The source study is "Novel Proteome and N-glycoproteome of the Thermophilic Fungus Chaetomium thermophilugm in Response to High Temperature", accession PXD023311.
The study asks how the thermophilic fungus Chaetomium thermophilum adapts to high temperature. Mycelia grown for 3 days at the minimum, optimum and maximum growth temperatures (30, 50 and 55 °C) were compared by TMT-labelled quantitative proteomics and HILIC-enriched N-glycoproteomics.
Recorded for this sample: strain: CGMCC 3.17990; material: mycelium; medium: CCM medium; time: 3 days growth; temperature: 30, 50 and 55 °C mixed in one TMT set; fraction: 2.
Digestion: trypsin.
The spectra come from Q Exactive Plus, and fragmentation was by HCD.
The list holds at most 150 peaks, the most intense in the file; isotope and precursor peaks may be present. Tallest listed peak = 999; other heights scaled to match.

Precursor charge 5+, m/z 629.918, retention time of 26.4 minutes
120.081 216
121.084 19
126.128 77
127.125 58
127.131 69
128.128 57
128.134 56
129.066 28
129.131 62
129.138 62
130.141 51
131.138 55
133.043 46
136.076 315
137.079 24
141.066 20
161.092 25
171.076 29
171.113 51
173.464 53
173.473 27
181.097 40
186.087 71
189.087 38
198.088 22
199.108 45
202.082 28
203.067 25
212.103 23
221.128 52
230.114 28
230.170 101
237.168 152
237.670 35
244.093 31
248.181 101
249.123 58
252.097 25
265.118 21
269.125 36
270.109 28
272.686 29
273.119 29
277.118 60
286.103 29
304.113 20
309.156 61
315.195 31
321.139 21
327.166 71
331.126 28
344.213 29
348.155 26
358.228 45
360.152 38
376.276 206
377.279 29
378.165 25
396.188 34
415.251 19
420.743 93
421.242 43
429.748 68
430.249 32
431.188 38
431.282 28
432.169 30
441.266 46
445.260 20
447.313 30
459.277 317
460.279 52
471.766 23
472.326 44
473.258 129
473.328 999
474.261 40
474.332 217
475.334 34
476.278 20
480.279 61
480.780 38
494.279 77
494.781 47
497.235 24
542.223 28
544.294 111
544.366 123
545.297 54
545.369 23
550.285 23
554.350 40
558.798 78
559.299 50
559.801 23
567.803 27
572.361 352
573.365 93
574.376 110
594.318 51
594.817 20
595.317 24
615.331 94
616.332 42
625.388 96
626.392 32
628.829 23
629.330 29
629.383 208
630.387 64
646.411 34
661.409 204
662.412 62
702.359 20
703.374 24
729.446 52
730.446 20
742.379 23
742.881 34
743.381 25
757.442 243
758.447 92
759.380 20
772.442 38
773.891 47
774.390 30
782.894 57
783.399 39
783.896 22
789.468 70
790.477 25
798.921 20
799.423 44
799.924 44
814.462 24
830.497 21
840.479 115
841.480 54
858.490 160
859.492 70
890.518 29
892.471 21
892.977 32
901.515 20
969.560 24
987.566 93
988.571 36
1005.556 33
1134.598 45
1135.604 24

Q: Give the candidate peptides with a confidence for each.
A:
* (tmt)-GATIGQTFEASSNAYTSDQPTQSTPK(tmt)	almost certain, 99%

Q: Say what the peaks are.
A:
- y1, 376.276
- y2, 473.328
- y2^2+, 237.168
- y3, 574.376
- y4, 661.409
- y5, 789.468
- y6, 890.518
- y7, 987.566
- b2, 358.228
- b3, 459.277
- b4, 572.361
- b6, 757.442
- b7, 858.490
- b8, 1005.556
- b9, 1134.598
- y5-17, 772.442
- y7-18, 969.560
- y12-17^2+, 782.894
- b3-18, 441.266
- b4-18, 554.350
- b7-18, 840.479
- a3, 431.282
- a4, 544.366
- a6, 729.446
- a7, 830.497
- internal TS-28, 161.092
- internal TS-18, 171.076
- internal IG, 171.113
- internal PT-18, 181.097
- internal GQ, 186.087
- internal TS, 189.087
- internal PT, 199.108
- internal SN, 202.082
- internal SD, 203.067
- internal QT-18, 212.103
- internal TF-28, 221.128
- internal QT, 230.114
- internal DQ, 244.093
- internal TF, 249.123
- internal YT, 265.118
- internal SNA, 273.119
- internal FE, 277.118
- internal TSD-18, 286.103
- internal TSD, 304.113
- internal QPT-18, 309.156
- internal QPT, 327.166
- internal SDQ, 331.126
- internal FEA, 348.155
- internal ASSN, 360.152
- internal TFE, 378.165
- internal TSDQ, 432.169
- immonium F, 120.081
- immonium Y, 136.076
- whole tag, 230.170
- reporter, 126.128
- reporter, 127.125
- reporter, 127.131
- reporter, 128.128
- reporter, 128.134
- reporter, 129.131
- reporter, 129.138
- reporter, 130.141
- reporter, 131.138
- immonium F M+1, 121.084
- immonium Y M+1, 137.079
- y2^2+ M+1, 237.670
- y1 M+1, 377.279
- b3 M+1, 460.279
- y2 M+1, 474.332
- y2 M+2, 475.334
- a4 M+1, 545.369
- b4 M+1, 573.365
- y4 M+1, 662.412
- a6 M+1, 730.446
- b6 M+1, 758.447
- y12-17^2+ M+1, 783.399
- y12-17^2+ M+2, 783.896
- y5 M+1, 790.477
- b7-18 M+1, 841.480
- b7 M+1, 859.492
- y7 M+1, 988.571
- b9 M+1, 1135.604

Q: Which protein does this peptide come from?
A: Putative ubiquitin binding protein (CTHT_0004050, G0RZS8, Chaetomium thermophilum), residues 472 to 497.